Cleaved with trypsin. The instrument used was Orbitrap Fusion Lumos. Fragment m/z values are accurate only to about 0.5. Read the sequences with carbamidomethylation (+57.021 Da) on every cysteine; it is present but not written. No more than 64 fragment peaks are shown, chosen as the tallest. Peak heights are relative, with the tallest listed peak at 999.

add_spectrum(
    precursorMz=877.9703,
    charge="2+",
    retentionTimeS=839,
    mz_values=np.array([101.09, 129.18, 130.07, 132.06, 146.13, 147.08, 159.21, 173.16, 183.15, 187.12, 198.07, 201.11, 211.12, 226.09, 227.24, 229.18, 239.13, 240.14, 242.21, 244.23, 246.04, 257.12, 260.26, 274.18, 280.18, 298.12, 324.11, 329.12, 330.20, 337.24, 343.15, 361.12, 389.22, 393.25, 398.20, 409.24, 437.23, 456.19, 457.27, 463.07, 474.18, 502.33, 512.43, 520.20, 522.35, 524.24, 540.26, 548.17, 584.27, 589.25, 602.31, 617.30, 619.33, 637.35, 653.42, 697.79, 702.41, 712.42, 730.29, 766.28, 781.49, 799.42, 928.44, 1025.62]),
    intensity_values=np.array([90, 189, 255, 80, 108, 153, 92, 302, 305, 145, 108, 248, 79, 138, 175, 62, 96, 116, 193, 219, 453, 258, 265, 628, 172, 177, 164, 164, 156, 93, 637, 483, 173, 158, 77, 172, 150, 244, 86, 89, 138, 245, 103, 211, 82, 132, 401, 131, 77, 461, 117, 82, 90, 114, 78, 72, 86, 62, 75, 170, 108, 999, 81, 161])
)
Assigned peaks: 147.08 = y1, 260.26 = y2, 389.22 = y3, 502.33 = y4, 589.25 = y5, 702.41 = y6, 799.42 = y7, 928.44 = y8, 1025.62 = y9, 697.79 = y12 2+, 274.18 = b2, 361.12 = b3, 474.18 = b4, 602.31 = b5, 730.29 = b6, 129.18 = y1-H2O, 130.07 = y1-NH3, 242.21 = y2-H2O, 781.49 = y7-H2O, 343.15 = b3-H2O, 456.19 = b4-H2O, 584.27 = b5-H2O, 712.42 = b6-H2O, 246.04 = a2, 159.21 = immonium W, 457.27 = b4-H2O isotope
Rank 1: SWSLQQPEPISLELK
Confidence: 99%
Modifications: none | Chemical formula: C80H127N19O25 | Theoretical neutral mass: 1753.9251 Da | Error: +0.6 ppm | Share of listed intensity explained: 53% | Bonds covered: 13 of 14 | Precursor neutral mass: 1753.926 Da